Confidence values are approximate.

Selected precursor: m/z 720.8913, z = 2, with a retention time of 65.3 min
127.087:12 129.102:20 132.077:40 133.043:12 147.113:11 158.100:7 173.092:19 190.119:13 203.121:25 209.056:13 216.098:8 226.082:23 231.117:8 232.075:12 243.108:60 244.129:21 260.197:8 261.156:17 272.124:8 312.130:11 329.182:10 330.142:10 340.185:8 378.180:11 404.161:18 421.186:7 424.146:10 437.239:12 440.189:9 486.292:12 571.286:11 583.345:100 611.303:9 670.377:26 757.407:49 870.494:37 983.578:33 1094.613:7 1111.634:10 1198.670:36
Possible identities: {"NQSQLLSSPPELK": "99%"}
Modified residues: none
Elemental formula: C62H105N17O22
Calculated monoisotopic mass: 1439.7620 Da
Mass error: +4.2 ppm
Share of listed intensity explained: 67%
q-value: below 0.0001
Protein match: Probable tyrosyl-DNA phosphodiesterase (LOC113492318, A0A7E5VBB3)
Location: 501-513
Observed mass: 1439.768 Da
Order not shown by the fragments: N1-Q2, P10-E11
Peak annotations:
147.113,y1
260.197,y2
486.292,y4
583.345,y5
670.377,y6
757.407,y7
870.494,y8
983.578,y9
1111.634,y10
1198.670,y11
243.108,b2
330.142,b3
571.286,b5
129.102,y1-H2O
1094.613,y10-NH3
226.082,b2-NH3
312.130,b3-H2O
440.189,b4-H2O
216.098,int. QS
272.124,int. SSP
329.182,int. SQL
340.185,int. PEL
437.239,int. PPEL

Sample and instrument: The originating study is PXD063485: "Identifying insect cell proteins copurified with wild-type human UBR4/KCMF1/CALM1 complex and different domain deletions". The origin of the sample is Trichoplusia ni. Sample details: strain: High Five cells; material: purified recombinant human UBR4/KCMF1/CALM1 complex with copurified insect proteins; extract: HisTrap affinity and size-exclusion purification. Enzyme used for proteolysis: trypsin. Acquisition: HCD on Orbitrap Exploris 480.